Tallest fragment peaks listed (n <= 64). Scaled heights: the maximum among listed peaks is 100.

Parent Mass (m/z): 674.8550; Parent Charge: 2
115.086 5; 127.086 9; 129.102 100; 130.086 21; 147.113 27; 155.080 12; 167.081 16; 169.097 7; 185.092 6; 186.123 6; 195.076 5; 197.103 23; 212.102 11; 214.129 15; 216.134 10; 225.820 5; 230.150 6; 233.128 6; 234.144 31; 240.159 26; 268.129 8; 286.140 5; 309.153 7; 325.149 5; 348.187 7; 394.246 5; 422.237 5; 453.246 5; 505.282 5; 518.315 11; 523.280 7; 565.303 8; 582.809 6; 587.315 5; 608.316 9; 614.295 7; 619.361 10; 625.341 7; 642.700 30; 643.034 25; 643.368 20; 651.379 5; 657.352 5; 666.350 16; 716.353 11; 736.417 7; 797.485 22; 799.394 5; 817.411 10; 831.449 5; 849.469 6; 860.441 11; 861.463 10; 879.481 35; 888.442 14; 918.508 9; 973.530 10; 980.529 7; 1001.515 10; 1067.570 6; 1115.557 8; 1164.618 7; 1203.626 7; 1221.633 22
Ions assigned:
y1-H2O: 129.102
y1-NH3: 130.086
y1: 147.113
y2-H2O: 216.134
y2: 234.144
y3: 348.187
b5: 587.315
b6: 716.353
b7-H2O: 799.394
b7: 817.411
a8: 860.441
b8: 888.442
a9: 973.530
b9: 1001.515
b10: 1115.557
Best match: RDTTLETALNSK [99%]
Mods: none; Elemental formula: C55H97N17O22; Mass error: -2.9 ppm; Matched intensity: 36%; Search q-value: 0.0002; From protein: SWI/SNF-related matrix-associated actin-dependent regulator of chromatin subfamily A member 2 (SMARCA2, P51531); Residues: 402-413; Taxon: Homo sapiens; Observed mass: 1347.695 Da; Residues whose order the peaks leave open: R1-L5

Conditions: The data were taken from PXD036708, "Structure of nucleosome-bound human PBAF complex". The analysed material came from Homo sapiens. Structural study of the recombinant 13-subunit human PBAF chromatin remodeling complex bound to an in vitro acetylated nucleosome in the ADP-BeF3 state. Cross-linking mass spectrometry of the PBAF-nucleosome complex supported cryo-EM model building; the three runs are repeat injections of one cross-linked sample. The sample: strain: Expi293F; material: purified recombinant PBAF complex bound to acetylated nucleosome; treatment: DSS cross-linking with ADP-BeF3. Enzymatic digestion was performed using trypsin. The fragmentation method was HCD, and the measurements were made on Q Exactive.